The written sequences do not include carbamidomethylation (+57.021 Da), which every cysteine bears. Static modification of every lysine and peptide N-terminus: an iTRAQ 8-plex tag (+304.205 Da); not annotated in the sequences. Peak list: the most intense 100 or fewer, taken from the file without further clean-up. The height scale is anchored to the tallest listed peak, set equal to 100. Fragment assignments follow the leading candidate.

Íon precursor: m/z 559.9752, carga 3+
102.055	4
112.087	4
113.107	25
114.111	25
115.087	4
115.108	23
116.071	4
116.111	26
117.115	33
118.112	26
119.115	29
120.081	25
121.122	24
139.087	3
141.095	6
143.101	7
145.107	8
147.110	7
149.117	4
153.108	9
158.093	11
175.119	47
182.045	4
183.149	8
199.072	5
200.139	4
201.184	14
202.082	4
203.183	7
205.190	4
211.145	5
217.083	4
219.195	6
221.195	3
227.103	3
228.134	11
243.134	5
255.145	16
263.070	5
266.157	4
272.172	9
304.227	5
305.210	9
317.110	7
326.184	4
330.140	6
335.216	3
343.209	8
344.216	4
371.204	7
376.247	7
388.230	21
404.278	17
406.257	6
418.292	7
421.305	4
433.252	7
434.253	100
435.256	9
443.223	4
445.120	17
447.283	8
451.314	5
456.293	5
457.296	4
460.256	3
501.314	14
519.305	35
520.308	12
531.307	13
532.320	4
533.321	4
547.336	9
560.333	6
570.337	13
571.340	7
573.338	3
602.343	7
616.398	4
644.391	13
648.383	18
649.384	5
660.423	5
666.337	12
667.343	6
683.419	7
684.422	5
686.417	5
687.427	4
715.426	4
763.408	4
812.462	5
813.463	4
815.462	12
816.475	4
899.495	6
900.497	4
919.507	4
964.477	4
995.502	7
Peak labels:
102.055 imm E
112.087 imm R-NH3
113.107 tag reporter
114.111 tag reporter
115.108 tag reporter
116.111 tag reporter
117.115 tag reporter
118.112 tag reporter
119.115 tag reporter
121.122 tag reporter
158.093 y1-NH3
175.119 y1
255.145 y2-NH3
272.172 y2
305.210 cleaved tag
326.184 y3-NH3
343.209 y3
344.216 y3 M+1
404.278 b1
456.293 y4
519.305 b2
520.308 b2 M+1
570.337 y5
571.340 y5 M+1
602.343 b3-CH4SO
666.337 b3
667.343 b3 M+1
683.419 y6
684.422 y6 M+1
715.426 b4-CH4SO
812.462 y7
813.463 y7 M+1
899.495 y8
900.497 y8 M+1
995.502 b6
Sequence: VDM[Oxidation]LSEINIAPR (99%)
Mods: oxidation on M3; Elemental formula: C65[13C]7H124N19[15N]O23S; Theoretical neutral mass: 1676.9074 Da; Error: -2.2 ppm; Bonds covered: 11 of 11; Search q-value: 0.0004; Precursor neutral mass: 1676.904 Da; Residues the ladder does not order: none

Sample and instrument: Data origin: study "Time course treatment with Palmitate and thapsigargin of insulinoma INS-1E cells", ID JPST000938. The sample was prepared from Rattus rattus. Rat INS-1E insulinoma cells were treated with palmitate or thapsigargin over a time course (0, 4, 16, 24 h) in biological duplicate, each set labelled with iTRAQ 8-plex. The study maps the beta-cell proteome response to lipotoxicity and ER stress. Recorded for this sample: material: INS-1E insulinoma cells; strain: INS-1E. Peptides were produced with trypsin as the protease. How were the spectra acquired? On LTQ Orbitrap Velos, using HCD.